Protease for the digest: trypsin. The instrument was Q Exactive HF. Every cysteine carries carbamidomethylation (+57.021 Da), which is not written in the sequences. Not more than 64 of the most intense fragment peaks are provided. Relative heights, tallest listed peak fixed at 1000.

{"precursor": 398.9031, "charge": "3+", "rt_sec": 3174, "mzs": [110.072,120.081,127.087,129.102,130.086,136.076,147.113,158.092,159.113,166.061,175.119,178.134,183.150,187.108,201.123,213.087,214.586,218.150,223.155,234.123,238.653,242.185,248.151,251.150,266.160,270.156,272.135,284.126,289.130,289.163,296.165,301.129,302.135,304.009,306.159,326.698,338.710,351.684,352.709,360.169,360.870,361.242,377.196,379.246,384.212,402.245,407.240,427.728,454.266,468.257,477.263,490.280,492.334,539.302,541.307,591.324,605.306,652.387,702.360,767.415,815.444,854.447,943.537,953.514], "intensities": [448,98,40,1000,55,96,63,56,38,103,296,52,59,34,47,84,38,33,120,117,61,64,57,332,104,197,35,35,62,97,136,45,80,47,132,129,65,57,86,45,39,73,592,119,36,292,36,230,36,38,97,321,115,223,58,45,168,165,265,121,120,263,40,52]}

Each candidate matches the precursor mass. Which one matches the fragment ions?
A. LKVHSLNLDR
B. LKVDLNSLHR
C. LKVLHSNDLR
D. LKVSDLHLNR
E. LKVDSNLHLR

Answer: D

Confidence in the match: 0.99
Annotation:
immonium H 110.07
y1 175.12
y3 402.25
y7 854.45
y7^2+ 427.73
y4 539.30
y4^2+ 270.16
y5 652.39
y5^2+ 326.70
y6 767.42
y8^2+ 477.26
y2 289.16
VSD internal 302.14
b2 242.19
y9^2+ 541.31
y1-NH3 158.09
y8 953.51
y8-H2O^2+ 468.26
y6^2+ 384.21
VSD-H2O internal 284.13
y2-NH3 272.14